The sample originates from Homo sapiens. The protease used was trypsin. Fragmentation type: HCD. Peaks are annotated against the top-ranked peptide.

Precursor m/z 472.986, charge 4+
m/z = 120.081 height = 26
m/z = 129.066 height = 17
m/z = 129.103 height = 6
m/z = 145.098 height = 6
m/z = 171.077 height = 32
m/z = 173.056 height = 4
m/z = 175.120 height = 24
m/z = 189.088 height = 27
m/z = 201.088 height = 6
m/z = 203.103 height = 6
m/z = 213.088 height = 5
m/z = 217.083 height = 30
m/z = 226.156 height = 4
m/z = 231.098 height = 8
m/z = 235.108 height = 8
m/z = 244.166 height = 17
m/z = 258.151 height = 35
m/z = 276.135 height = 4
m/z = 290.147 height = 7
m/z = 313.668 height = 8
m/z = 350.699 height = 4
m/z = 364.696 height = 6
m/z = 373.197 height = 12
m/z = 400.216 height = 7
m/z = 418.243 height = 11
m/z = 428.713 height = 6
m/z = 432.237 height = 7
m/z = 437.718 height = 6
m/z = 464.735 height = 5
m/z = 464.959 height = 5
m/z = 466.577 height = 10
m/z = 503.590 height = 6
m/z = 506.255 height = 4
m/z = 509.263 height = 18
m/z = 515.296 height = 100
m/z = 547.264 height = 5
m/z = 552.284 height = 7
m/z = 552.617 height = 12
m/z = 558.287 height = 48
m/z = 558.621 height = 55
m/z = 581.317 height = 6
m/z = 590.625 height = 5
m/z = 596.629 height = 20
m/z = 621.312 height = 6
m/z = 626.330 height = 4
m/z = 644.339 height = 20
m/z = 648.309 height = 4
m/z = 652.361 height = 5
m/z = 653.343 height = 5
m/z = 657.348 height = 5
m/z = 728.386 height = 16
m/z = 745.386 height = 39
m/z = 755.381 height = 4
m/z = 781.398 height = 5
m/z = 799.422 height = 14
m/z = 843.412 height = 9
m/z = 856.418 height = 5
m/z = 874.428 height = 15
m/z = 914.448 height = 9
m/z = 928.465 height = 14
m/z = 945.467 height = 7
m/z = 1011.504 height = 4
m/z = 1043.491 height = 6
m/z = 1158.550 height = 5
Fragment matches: {"175.12": "y1", "290.15": "y2", "418.24": "y3", "515.30": "y4", "258.15": "y4++", "644.34": "y5", "745.39": "y6", "373.20": "y6++", "874.43": "y7", "437.72": "y7++", "945.47": "y8", "621.31": "y12++", "466.58": "y13+++", "509.26": "y14+++", "558.29": "y15+++", "596.63": "y16+++", "217.08": "b2", "648.31": "b5", "626.33": "y5-H2O", "313.67": "y5-H2O++", "856.42": "y7-H2O", "428.71": "y7-H2O++", "189.09": "a2", "129.07": "internal AG", "201.09": "internal AE", "203.10": "internal ET-CO", "213.09": "internal ET-H2O", "226.16": "internal PK", "231.10": "internal ET", "276.14": "internal FQ", "432.24": "internal FQR", "547.26": "internal DFQR", "120.08": "Imm-F", "558.62": "y15+++ isotope"}
First choice: TDFQRPAGAAETEPKDR
Confidence: 0.99
Alternatives: none
Cleavages seen: 13 of 16
Protein: Leukocyte immunoglobulin-like receptor subfamily B member 3 (LILRB3, O75022)
Species: Homo sapiens
Precursor neutral mass: 1887.915 Da
Order not shown by the fragments: P6-A9